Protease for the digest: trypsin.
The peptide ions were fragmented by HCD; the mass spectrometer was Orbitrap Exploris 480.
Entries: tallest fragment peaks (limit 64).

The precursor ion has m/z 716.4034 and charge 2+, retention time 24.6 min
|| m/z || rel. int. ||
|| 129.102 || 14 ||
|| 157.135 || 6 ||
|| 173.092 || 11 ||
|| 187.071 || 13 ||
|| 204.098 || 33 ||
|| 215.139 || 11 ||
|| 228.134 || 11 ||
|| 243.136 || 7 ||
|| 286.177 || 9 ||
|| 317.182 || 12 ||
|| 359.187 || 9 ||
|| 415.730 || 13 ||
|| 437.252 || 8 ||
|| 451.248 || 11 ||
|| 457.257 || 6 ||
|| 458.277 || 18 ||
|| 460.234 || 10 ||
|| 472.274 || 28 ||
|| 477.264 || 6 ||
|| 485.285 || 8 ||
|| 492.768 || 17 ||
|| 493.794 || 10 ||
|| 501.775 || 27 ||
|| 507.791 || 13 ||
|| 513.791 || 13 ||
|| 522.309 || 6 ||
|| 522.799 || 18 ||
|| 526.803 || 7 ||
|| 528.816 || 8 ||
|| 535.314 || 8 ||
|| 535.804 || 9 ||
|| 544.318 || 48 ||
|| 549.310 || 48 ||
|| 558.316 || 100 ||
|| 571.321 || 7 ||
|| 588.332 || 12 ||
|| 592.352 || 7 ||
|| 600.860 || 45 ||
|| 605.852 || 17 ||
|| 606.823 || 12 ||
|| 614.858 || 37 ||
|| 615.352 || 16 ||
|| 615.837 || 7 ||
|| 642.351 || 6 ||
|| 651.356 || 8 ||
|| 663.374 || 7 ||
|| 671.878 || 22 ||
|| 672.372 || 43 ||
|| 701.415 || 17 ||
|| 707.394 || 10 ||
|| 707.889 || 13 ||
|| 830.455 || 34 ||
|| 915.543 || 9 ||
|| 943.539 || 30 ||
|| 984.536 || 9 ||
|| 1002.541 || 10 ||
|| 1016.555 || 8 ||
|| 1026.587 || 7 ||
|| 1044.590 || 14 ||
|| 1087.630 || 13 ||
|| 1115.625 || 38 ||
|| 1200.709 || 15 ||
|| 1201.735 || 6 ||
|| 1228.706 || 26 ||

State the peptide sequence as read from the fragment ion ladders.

Precursor: m/z 716.4034; charge: 2+; neutral mass: 1430.792 Da.

b series, read from the N-terminus, beginning at a proton (1.007):
b? 359.187: +358.180 = unidentified residues
b? 460.234: +101.047 = T
b? 588.332: +128.098 = K
b? 701.415: +113.083 = L/I
b? 830.455: +129.040 = E
b? 943.539: +113.084 = L/I
b? 1044.590: +101.051 = T
b? 1115.625: +71.035 = A
b? 1228.706: +113.081 = L/I
MH+ - H2O - last b ion: 185.08 = possibly A + N, or G + Q (order not shown)

That gives [358.180]TKLELTAL[185.08]; these steps do not settle the rest. Any L could be I.

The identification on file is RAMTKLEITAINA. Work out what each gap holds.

358.180 Da is RAM, whose residues add up to 358.179.
185.08 Da is NA, whose residues add up to 185.080.
Whole peptide: calculated 1430.792 Da, measured 1430.792.

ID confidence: almost certain, 99%
Annotated peaks: 558.316 (b10++), 549.310 (b10-H2O++), 1115.625 (b10), 614.858 (b11++), 830.455 (b7), 204.098 (y2), 943.539 (b8), 472.274 (b8++), 1228.706 (b11), 671.878 (b12++), 522.799 (b9++), 701.415 (b6), 605.852 (b11-H2O++), 1200.709 (a11), 1044.590 (b9), 187.071 (y2-NH3), 415.730 (b7++), 1087.630 (a10), 707.889 (p-NH3++), 513.791 (b9-H2O++), 588.332 (b5), 317.182 (y3), 173.092 (TA internal), 228.134 (IN internal), 215.139 (IT internal), 707.394 (p-H2O++), 460.234 (b4), 915.543 (a8), 359.187 (b3), 286.177 (ITA internal), 243.136 (LE internal)